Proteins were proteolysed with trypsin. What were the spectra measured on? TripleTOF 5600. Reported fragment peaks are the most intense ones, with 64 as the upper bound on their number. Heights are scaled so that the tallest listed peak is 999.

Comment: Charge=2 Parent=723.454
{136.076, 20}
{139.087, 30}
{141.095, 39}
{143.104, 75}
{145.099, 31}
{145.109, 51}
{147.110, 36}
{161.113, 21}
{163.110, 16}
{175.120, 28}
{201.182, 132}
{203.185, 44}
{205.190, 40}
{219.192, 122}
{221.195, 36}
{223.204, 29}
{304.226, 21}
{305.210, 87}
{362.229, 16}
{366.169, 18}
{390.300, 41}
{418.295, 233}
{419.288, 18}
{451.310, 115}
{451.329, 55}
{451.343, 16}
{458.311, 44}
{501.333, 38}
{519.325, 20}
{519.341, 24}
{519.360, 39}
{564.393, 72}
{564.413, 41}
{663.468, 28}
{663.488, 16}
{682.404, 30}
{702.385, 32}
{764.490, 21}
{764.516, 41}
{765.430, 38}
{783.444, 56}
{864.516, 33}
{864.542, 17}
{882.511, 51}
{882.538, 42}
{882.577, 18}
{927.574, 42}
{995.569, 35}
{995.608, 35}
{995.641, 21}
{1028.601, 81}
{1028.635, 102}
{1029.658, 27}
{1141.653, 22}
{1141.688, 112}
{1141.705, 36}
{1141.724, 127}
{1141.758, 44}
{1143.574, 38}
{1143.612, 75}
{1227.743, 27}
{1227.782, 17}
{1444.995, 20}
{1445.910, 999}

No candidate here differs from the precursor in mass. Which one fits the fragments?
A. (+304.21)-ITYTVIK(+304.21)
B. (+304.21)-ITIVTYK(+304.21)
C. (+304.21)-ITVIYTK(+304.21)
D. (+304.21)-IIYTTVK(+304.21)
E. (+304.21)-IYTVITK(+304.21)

(+304.21)-ITYTVIK(+304.21) (A). For the b and y ions, the match counts are 12 for A, 6 for B, 6 for C, 4 for D and 6 for E.

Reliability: firm
Annotation: 136.076 -> immonium Y; 305.210 -> cleaved tag; 390.300 -> a1; 418.295 -> b1; 451.310 -> y1; 501.333 -> b2-H2O; 519.341 -> b2; 564.393 -> y2; 663.468 -> y3; 682.404 -> b3; 764.516 -> y4; 765.430 -> b4-H2O; 783.444 -> b4; 864.516 -> b5-H2O; 882.511 -> b5; 927.574 -> y5; 995.608 -> b6; 1028.635 -> y6; 1445.910 -> prec